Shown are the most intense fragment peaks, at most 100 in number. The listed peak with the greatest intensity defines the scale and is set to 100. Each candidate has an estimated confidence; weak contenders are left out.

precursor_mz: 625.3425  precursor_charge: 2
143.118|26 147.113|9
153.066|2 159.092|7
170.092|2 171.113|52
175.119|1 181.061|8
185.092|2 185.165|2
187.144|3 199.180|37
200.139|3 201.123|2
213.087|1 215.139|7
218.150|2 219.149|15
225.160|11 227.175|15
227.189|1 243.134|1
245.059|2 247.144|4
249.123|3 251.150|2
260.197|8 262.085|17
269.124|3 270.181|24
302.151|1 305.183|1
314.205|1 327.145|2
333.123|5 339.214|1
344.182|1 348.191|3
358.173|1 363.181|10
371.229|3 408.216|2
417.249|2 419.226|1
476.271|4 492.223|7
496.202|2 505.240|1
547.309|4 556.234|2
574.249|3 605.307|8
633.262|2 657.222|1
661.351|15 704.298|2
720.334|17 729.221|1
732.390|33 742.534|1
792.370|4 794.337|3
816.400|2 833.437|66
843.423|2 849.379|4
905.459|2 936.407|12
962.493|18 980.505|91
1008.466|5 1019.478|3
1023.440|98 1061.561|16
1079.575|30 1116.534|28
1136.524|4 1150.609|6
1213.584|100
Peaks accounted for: y1+ at 147.11, y2+ at 260.20, y4+ at 476.27, y5+ at 547.31, y6+ at 661.35, y7+ at 732.39, y8+ at 833.44, y9+ at 980.51, y10+ at 1079.58, y11+ at 1150.61, b2+ at 171.11, b3+ at 270.18, b4+ at 417.25, y3-H2O+ at 371.23, y8-H2O++ at 408.22, y9-H2O+ at 962.49, y10-H2O+ at 1061.56, a2+ at 143.12, int. EI-CO at 215.14, int. VF-CO at 219.15, int. EI at 243.13, int. VF at 247.14, int. FT at 249.12, int. VFT at 348.19, int. TANA at 358.17, int. AVFT at 419.23
Peptide call: VAVFTANASEIK
Est. probability: 99%
Elemental formula: C56H92N14O18
Monoisotopic mass: 1248.6714 Da
Matched intensity: 49%
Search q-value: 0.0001
Protein match: Large ribosomal subunit protein uL1m (Mrpl1, Q99N96)
Protein's organism: Mus musculus
Precursor neutral mass: 1248.670 Da
Order taken from the database: S9-E10

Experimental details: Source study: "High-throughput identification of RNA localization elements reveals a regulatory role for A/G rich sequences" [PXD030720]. Sampled organism(s): Mus musculus. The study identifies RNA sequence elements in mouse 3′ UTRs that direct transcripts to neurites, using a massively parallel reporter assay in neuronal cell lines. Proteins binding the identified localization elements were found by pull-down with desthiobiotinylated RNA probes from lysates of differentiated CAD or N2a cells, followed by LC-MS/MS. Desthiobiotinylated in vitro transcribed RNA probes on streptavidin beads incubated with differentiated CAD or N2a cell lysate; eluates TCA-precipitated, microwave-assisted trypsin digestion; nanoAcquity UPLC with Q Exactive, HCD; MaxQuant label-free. Sample details: material: RNA pull-down eluate from differentiated neuronal cell lysate; extract: desthiobiotinylated RNA affinity purification. Peptides were produced with trypsin as the protease. Mass spectrometer used: Q Exactive HF. Charge deconvolution was applied to those fragments whose charge was readable.